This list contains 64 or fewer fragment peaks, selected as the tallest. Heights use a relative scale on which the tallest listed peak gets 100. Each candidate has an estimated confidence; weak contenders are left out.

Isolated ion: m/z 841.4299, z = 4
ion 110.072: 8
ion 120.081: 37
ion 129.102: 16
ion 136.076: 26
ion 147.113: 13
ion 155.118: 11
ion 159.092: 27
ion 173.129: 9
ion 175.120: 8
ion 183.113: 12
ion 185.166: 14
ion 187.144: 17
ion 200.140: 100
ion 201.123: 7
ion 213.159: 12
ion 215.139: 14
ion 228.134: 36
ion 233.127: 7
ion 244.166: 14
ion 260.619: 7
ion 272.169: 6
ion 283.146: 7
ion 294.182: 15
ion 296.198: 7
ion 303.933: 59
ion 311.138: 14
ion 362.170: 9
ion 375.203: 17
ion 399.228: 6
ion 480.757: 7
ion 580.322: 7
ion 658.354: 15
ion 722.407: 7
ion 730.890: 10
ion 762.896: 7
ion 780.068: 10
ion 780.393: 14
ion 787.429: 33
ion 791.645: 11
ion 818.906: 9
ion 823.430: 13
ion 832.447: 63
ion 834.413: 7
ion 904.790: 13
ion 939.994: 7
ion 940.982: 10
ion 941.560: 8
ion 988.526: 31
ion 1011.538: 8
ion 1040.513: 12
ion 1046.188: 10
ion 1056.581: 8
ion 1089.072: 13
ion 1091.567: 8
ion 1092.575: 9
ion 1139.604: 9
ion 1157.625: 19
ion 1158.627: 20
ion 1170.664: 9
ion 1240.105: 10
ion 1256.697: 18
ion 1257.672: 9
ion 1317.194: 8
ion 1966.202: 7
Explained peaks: y1 +K = 147.113 | y2 +F = 294.182 | y5 +HQV = 658.354 | y8 +VAL = 941.560 | y9 +D = 1056.581 | y10 +T = 1157.625 | y11 +V = 1256.697 | y24+++ = 904.790 | b2 +NL = 228.134 | b3 +F = 375.203 | y1-H2O = 129.102 | y10-H2O = 1139.604 | a2 = 200.140 | H immonium = 110.072 | F immonium = 120.081 | Y immonium = 136.076 | W immonium = 159.092 | y10 isotope = 1158.627
Possible sequences: {"NLFYLPHGLSIDTDGNYWVTDVALHQVFK": "90%"}
Modified residues: none; Elemental formula: C158H228N38O44; Calculated mass: 3361.6772 Da; Cleavages seen: 10 of 28; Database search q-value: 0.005; Measured neutral mass: 3361.690 Da; Residues whose order the peaks leave open: N1-L2, Y4-L5, P6-W18, V22-L24, H25-V27

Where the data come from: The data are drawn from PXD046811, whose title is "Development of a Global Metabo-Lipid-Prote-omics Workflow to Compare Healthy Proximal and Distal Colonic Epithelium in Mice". Sampled organism(s): Mus musculus. The sample: genotype: wild type; health: healthy. Peptides were generated by digestion with trypsin. The instrument was Q Exactive HF-X, and the fragmentation method was HCD.